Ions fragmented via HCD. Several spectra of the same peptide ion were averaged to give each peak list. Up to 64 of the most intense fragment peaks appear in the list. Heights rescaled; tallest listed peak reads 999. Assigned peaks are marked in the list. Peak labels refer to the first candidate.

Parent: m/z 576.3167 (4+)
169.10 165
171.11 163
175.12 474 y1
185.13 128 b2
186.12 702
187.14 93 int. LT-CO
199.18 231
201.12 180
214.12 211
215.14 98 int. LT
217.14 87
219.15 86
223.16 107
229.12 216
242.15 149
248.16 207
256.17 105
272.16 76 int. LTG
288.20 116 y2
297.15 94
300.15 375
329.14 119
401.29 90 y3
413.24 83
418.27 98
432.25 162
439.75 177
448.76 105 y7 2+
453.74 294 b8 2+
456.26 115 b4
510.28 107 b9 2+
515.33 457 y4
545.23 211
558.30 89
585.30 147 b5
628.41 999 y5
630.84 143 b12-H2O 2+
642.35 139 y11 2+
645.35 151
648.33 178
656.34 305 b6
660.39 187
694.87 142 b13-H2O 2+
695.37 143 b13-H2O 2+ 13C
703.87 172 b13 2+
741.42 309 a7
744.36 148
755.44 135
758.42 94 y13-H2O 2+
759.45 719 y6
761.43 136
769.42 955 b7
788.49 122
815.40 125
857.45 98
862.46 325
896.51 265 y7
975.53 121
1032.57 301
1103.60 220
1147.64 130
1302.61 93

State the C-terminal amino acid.
Arginine, written R.

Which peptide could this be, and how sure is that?
IARDEALHLTGTQHMLNLLR
Confidence in the match: 0.99

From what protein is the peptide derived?
Ribonucleoside-diphosphate reductase 1 subunit beta (nrdB, P69924), residues 235 to 254.